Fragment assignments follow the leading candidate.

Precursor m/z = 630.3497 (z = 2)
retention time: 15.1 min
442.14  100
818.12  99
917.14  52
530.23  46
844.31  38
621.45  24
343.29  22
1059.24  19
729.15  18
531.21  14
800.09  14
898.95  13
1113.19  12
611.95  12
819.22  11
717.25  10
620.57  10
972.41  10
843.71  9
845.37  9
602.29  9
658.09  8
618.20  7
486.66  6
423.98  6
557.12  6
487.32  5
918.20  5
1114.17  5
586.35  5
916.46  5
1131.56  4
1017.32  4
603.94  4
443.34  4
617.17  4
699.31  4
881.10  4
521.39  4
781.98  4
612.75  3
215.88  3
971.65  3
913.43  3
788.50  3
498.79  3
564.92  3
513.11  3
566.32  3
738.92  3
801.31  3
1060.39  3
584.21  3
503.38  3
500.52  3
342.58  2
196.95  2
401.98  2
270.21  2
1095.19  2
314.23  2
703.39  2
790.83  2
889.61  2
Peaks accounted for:
* 442.14 = y4
* 557.12 = y5
* 658.09 = y6
* 729.15 = y7
* 844.31 = y8
* 972.41 = y9
* 486.66 = y9++
* 1059.24 = y10
* 530.23 = y10++
* 602.29 = b6
* 818.12 = b8
* 917.14 = b9
* 1113.19 = b11
* 513.11 = b5-H2O
* 584.21 = b6-H2O
* 800.09 = b8-H2O
* 621.45 = prec-H2O++
* 443.34 = y4 iso1
* 819.22 = b8 iso1
* 845.37 = y8 iso1
* 918.20 = b9 iso1
* 1060.39 = y10 iso1
* 1114.17 = b11 iso1
ID: SLSKDATDVPVK, 99%
Modified residues: none
Calculated monoisotopic mass: 1258.6769 Da
Share of listed intensity explained: 71%
Cleavages seen: 9 of 11
Protein: DEAD-box ATP-dependent RNA helicase CshA (cshA, A0A2T5IF61)
Protein positions: 420-431
Measured neutral mass: 1258.685 Da

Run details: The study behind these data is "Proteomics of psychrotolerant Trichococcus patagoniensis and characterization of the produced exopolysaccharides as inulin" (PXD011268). Derived from Trichococcus patagoniensis. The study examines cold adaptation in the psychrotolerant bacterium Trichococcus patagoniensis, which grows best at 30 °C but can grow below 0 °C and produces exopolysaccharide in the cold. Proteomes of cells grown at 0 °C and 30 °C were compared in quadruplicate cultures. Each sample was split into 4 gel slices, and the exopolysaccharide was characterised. Sample details: strain: DSM 18806T; material: cells; treatment: growth at 0 °C; extract: French press lysate, in-gel tryptic digest; fraction: gel slice b. Digested with trypsin. The mass spectrometer used was LTQ Orbitrap, with CID as the fragmentation method. Fragment m/z values are accurate only to about 0.5.